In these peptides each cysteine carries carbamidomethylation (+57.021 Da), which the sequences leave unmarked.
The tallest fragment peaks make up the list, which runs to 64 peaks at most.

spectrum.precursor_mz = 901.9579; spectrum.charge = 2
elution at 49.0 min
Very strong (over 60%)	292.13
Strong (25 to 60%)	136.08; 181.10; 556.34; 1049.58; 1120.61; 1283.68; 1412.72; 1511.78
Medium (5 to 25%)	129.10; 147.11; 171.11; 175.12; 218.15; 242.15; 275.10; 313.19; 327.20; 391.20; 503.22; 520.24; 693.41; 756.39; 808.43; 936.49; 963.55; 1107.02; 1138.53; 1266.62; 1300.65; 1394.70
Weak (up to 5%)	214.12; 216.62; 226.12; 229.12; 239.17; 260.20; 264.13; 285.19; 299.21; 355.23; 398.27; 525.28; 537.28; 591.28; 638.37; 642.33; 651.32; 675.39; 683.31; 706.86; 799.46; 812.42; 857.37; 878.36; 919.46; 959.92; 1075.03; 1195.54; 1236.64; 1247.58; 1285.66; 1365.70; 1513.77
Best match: YQVEYALQDHPQLAK
Confidence: very high
Close rivals: nothing close
Modifications: none | Monoisotopic mass: 1801.8999 Da | Precursor error: +0.7 ppm | Explained intensity: 73% | Cleavages seen: 11 of 14 | Source protein: Glucosidase II subunit alpha (A0A7M6URH4) | Residues: 101-115 | Neutral mass: 1801.901 Da | Order taken from the database: Y1-Q2, P11-L13
Fragment matches:
* 292.13 = b2
* 136.08 = imm Y
* 556.34 = y5
* 1283.68 = y11
* 1412.72 = y12
* 1511.78 = y13
* 1120.61 = y10
* 1049.58 = y9
* 391.20 = b3
* 693.41 = y6
* 936.49 = y8
* 242.15 = int. LQ
* 275.10 = b2-NH3
* 313.19 = int. ALQ
* 808.43 = y7
* 756.39 = y13 2+
* 129.10 = y1-H2O
* 520.24 = b4
* 147.11 = y1
* 218.15 = y2
* 503.22 = b4-NH3
* 1394.70 = y12-H2O
* 706.86 = y12 2+
* 1247.58 = b10
* 229.12 = int. VE
* 919.46 = y8-NH3
* 642.33 = y11 2+
* 525.28 = y9 2+
* 226.12 = int. PQ
* 264.13 = a2
* 683.31 = b5

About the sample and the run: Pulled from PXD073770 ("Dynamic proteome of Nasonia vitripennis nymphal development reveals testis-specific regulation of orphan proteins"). The sample material stems from Nasonia vitripennis. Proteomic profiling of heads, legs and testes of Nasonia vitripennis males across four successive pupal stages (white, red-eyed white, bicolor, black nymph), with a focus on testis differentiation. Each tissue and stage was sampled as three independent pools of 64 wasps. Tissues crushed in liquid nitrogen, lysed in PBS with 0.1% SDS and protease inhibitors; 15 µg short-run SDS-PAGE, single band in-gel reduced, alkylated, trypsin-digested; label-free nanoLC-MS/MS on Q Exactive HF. The peptides come from proteins digested with trypsin. Analysis was carried out on Q Exactive HF.